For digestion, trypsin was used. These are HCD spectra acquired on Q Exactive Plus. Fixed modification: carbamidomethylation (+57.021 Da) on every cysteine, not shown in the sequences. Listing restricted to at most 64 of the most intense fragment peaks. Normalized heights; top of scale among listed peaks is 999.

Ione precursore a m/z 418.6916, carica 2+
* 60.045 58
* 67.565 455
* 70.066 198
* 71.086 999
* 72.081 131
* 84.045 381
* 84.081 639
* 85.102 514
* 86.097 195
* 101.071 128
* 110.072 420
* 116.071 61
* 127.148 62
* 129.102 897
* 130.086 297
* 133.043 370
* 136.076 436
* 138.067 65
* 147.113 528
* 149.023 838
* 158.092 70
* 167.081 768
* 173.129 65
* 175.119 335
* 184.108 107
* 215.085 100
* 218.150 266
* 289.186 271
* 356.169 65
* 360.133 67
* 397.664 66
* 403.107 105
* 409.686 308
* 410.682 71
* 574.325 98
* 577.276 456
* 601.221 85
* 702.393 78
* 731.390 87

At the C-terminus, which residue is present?
Lysine (K)

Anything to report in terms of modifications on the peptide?
The answer is no.

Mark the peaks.
84.045 is immonium Q-NH3, 84.081 is immonium K-NH3, 101.071 is a(1), 129.102 is y(1)-H2O, 130.086 is y(1)-NH3, 133.043 is immonium C(cam), 147.113 is y(1), 218.150 is y(2), 289.186 is y(3), 360.133 is internal-CQA, 403.107 is b(3)-NH3, 409.686 is precursor-H2O++, 577.276 is y(5), 601.221 is b(5)-H2O

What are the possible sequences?
QMCQAAK
Estimated confidence: fairly confident

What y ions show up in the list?
y1, y2, y3 and y5.